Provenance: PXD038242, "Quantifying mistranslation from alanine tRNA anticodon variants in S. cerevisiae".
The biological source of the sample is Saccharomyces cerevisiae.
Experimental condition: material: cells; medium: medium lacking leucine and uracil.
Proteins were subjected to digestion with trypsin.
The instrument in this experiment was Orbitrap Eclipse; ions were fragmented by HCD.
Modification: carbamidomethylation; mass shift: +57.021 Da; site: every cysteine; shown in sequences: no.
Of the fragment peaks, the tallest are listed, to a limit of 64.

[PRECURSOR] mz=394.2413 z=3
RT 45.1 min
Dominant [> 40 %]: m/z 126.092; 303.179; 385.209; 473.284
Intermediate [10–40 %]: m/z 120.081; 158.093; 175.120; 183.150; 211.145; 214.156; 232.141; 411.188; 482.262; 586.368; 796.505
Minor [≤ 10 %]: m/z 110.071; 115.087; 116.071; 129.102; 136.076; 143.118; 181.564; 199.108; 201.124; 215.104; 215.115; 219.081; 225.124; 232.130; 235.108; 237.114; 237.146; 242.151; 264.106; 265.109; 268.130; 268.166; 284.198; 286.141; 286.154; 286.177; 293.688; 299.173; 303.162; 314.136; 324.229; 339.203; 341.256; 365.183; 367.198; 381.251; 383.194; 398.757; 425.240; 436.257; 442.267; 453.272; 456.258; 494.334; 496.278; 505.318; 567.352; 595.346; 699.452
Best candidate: VDK[Acetyl]PLLK[Acetyl]AGR
Confidence in the match: fairly high, 90%
Mods: acetylation on K3 and acetylation on K7
Monoisotopic mass: 1179.6976 Da
Precursor error: +3.8 ppm
Backbone bonds with an ion: 8 of 9
Protein: Large ribosomal subunit protein uL2B (RPL2B, P0CX46)
Protein positions: 175-184
Residues the ladder does not order: V1-D2
Ions assigned:
K(ac)-NH3 immonium 126.09
K(ac) immonium 143.12
y1-NH3 158.09
y1 175.12
internal PL-CO 183.15
internal PL 211.15
internal K[Acetyl]A-CO 214.16
b2 215.10
y2-NH3 215.12
y2 232.14
y4++ 237.15
internal K[Acetyl]A 242.15
internal K[Acetyl]P 268.17
internal LK[Acetyl] 284.20
internal DK[Acetyl] 286.14
y3-NH3 286.15
y5++ 293.69
internal K[Acetyl]AG 299.17
y3 303.18
internal PLL 324.23
b3-H2O 367.20
internal K[Acetyl]PL 381.25
internal DK[Acetyl]P 383.19
b3 385.21
y7++ 398.76
y4-NH3 456.26
y4 473.28
b4 482.26
internal K[Acetyl]PLL 494.33
internal DK[Acetyl]PL 496.28
a5 567.35
y5 586.37
b5 595.35
y6 699.45
y7 796.51